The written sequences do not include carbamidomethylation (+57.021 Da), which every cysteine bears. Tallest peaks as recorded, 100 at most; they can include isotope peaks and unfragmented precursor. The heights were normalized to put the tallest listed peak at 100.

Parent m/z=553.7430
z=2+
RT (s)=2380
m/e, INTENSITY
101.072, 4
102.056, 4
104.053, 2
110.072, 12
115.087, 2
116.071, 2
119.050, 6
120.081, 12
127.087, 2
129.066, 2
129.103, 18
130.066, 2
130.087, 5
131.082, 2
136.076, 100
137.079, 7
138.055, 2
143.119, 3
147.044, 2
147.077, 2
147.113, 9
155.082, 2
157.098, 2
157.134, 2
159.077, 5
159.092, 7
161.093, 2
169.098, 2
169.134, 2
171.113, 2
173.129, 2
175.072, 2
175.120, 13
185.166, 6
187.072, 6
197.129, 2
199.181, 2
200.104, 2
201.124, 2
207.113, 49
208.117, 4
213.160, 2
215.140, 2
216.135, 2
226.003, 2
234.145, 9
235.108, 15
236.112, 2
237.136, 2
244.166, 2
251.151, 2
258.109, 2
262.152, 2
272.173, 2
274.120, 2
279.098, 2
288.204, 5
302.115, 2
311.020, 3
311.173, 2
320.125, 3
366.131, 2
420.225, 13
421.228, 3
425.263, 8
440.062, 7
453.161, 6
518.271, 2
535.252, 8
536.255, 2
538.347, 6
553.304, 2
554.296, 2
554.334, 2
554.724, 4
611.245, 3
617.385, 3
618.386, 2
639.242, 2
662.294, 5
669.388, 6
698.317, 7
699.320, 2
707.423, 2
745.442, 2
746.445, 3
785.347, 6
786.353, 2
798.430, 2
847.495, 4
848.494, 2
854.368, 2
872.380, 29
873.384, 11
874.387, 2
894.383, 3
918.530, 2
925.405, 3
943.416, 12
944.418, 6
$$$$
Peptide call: YASSYDWSK, 0.99
Precursor error: -0.2 ppm
Intensity explained: 64%
Cleavages seen: 8 of 8
Species: Homo sapiens
Neutral mass: 1105.471 Da
Order not shown by the fragments: none
Annotation: y1-H2O at 129.10 | y1-NH3 at 130.09 | internal AS-CO at 131.08 | imm. Y at 136.08 | imm. Y isotope at 137.08 | internal SS-CO at 147.08 | y1 at 147.11 | internal AS at 159.08 | imm. W at 159.09 | internal SS at 175.07 | a2 at 207.11 | a2 isotope at 208.12 | y2-H2O at 216.14 | y2 at 234.15 | b2 at 235.11 | b2 isotope at 236.11 | internal WS at 274.12 | internal YD at 279.10 | internal DW at 302.12 | internal SYD at 366.13 | y3 at 420.23 | y3 isotope at 421.23 | internal SSYD at 453.16 | y4 at 535.25 | y4 isotope at 536.26 | y5 at 698.32 | y5 isotope at 699.32 | y6 at 785.35 | y6 isotope at 786.35 | y7-H2O at 854.37 | y7 at 872.38 | y7 isotope at 873.38 | y7 2nd isotope at 874.39 | y8-H2O at 925.41 | y8 at 943.42 | y8 isotope at 944.42

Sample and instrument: Derived from Homo sapiens. The sample: material: bladder tissue; method: LC-MS/MS, Q Exactive HF. Fragmented by HCD.